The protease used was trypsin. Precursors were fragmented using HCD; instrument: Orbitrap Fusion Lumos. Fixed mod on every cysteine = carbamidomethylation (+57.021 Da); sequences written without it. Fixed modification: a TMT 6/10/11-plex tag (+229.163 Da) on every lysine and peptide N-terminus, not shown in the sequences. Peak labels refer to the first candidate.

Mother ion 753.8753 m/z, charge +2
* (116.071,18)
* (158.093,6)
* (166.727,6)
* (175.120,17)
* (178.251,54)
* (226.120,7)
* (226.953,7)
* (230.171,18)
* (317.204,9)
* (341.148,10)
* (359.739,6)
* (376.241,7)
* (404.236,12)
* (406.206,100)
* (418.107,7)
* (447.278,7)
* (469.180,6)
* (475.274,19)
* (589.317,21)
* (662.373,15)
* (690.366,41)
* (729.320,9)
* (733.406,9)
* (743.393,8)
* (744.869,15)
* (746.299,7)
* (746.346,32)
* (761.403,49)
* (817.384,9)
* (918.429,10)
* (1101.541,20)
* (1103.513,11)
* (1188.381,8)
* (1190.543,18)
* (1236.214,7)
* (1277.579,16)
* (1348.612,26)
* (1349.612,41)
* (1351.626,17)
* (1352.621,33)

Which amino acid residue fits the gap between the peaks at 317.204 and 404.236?
Difference 87.032, in line with serine (S) (residue mass 87.032).

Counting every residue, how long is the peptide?
Peptide length = 13 residues.

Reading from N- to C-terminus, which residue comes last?
Arginine, R.

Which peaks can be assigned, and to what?
158.09 -> y1-NH3; 175.12 -> y1; 226.12 -> internal PQ; 230.17 -> intact tag; 317.20 -> b1; 341.15 -> internal PQD; 376.24 -> a2; 404.24 -> b2; 406.21 -> y4; 447.28 -> a3; 475.27 -> b3; 589.32 -> b4; 662.37 -> a5; 690.37 -> b5; 729.32 -> y7-NH3; 733.41 -> a6; 743.39 -> b6-H2O; 744.87 -> parent-H2O++; 746.35 -> y7; 761.40 -> b6; 817.38 -> y8; 918.43 -> y9; 1101.54 -> b9; 1103.51 -> y11; 1190.54 -> y12

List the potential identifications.
SSANTAPQDSGSR
Confidence: 0.99

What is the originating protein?
DUF4349 domain-containing protein (Dhaf_2837, B8FXE2), residues 126 to 138.